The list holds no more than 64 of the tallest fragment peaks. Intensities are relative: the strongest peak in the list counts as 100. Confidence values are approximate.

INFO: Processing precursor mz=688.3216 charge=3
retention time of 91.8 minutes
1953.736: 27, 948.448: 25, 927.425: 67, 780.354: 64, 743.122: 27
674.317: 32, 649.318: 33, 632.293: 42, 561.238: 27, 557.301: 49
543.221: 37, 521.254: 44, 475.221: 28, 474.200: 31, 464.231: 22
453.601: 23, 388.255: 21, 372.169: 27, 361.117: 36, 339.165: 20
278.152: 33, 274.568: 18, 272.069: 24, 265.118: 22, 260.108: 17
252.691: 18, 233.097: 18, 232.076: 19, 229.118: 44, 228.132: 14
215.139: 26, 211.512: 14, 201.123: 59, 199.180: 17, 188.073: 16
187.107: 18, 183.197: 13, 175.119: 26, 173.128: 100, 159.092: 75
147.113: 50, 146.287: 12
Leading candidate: SIEC(+57.02)AIIDYAFMQGWMK, near certain, 99%
Modifications: carbamidomethylation on C4 | Error: +3.3 ppm | Measured neutral mass: 2061.943 Da
Interpreted peaks: y1 147.113 | immonium W 159.092 | a2 173.128 | b2 201.123 | internal ID 229.118 | internal C(+57.02)A 232.076 | internal MQ 260.108 | y2 278.152 | internal EC(+57.02)A 361.117 | internal QGW 372.169 | y3 464.231 | internal IEC(+57.02)A 474.200 | y4 521.254 | b5-H2O 543.221 | b5 561.238 | y5-NH3 632.293 | y5 649.318 | b6 674.317 | y6 780.354 | y7 927.425

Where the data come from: Proteins were subjected to digestion with trypsin. Method used for fragmentation: HCD.